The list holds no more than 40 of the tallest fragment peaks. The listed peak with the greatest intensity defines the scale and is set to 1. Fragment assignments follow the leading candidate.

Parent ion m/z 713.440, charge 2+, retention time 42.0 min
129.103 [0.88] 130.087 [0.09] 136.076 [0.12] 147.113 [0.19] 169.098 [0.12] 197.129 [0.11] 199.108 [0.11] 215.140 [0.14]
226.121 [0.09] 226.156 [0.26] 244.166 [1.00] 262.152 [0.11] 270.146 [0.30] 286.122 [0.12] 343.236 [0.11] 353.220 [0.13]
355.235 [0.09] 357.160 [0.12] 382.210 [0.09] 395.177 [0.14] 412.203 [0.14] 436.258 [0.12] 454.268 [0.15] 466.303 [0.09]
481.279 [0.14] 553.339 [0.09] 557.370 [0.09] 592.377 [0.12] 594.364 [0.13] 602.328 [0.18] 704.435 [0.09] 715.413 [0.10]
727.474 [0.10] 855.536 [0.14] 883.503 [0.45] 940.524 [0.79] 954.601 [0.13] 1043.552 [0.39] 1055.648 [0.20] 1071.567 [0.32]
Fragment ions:
- 147.113: y1 +K
- 244.166: y2 +P
- 343.236: y3 +V
- 557.370: y5 +LT
- 727.474: y7 +AV
- 855.536: y8 +Q
- 954.601: y9 +V
- 1055.648: y10 +T
- 592.377: y11 2+ +K
- 129.103: y1-H2O
- 130.087: y1-NH3
- 226.156: y2-H2O
- 355.235: y7-H2O 2+
- 353.220: b3-H2O
- 454.268: b4-H2O
- 553.339: b5-H2O
- 215.140: a2
- 704.435: p-H2O 2+
Proposed sequence: ELKTVQAVLTVPK
Confidence: 0.99
Intensity explained: 48%
Cleavages seen: 9 of 12
Protein: Pigment epithelium-derived factor (SERPINF1, P36955)
Position in protein: 304-316
Taxon: Homo sapiens
Measured neutral mass: 1424.865 Da
Order not shown by the fragments: E1-L2, A7-V8, L9-T10

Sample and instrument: The specimen is from Homo sapiens. Proteolytic enzyme: trypsin. Fragmentation method: HCD.